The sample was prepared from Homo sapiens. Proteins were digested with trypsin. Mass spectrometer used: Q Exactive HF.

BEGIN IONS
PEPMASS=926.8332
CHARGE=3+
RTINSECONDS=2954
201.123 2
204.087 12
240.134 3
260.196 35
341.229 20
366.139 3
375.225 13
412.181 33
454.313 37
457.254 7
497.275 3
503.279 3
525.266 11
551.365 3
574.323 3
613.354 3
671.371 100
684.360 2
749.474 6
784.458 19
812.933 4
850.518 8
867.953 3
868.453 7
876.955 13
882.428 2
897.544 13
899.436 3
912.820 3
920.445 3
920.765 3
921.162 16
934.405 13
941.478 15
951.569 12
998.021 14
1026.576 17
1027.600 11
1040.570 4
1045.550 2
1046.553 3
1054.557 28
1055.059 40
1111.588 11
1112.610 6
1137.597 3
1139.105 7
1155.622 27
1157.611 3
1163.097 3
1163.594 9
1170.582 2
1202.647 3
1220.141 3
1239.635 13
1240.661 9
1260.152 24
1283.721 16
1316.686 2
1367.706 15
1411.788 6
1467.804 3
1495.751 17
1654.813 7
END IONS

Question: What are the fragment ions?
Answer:
y6: 671.371
b18^2 M+1: 1055.059
b4: 454.313
y2: 260.196
PAQD internal: 412.181
b18^2: 1054.557
y10: 1155.622
b22^2: 1260.152
b3: 341.229
y7: 784.458
b13: 1495.751
y9: 1026.576
precursor-17^3: 921.162
y11: 1283.721
b12: 1367.706
b16^2: 941.478
b17^2: 998.021
y8: 897.544
b15^2: 876.955
y3: 375.225
b11: 1239.635
b9: 951.569
PAQDI internal: 525.266
b10: 1111.588
b8: 850.518
b15-17^2: 868.453
y12: 1411.788
b7: 749.474
b5: 551.365
y4: 503.279
y10-18: 1137.597
b21^2: 1202.647
y20^2: 1163.097
b15-18^2: 867.953
y5: 574.323
b18-18^2: 1045.550
b23^2: 1316.686
b12^2: 684.360

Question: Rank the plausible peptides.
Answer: ALRLPPTTTC[Carbamidomethyl]QQQKEELLPAQDIK
Match confidence: firm

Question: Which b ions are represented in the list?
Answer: b3, b4, b5, b7, b8, b9, b10, b11, b12, b13, b15, b16, b17, b18, b21, b22 and b23.

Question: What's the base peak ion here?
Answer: m/z 671.371 is labelled y6, which refers to the last 6 residues (PAQDIK), charge 1+.